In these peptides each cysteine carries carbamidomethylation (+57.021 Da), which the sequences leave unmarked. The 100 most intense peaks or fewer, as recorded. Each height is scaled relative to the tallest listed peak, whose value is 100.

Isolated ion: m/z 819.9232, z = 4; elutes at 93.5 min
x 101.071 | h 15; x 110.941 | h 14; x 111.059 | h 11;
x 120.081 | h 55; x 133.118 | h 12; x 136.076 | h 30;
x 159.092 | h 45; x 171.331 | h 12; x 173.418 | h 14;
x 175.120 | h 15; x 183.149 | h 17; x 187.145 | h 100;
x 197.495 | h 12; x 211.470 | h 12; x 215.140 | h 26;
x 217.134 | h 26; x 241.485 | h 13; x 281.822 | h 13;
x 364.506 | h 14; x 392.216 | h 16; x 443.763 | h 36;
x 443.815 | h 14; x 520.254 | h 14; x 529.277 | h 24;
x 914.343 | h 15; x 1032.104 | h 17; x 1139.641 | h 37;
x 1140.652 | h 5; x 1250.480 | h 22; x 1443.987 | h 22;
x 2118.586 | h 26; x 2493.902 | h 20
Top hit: TIIDNTWATPFFQNPIDYGIDIVIHSASK
Estimated probability: 60%
Next best: other (40%)
Explained peaks:
101.071,imm Q
120.081,imm F
136.076,imm Y
159.092,imm W
187.145,a2
215.140,b2
392.216,y4
520.254,int. PFFQ
529.277,y5
1139.641,y11
1140.652,y11 13C

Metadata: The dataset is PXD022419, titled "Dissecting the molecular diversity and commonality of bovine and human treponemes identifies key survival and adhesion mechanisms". Experimental condition: material: cell pellet. Enzyme used for proteolysis: trypsin. Instrument used: Q Exactive.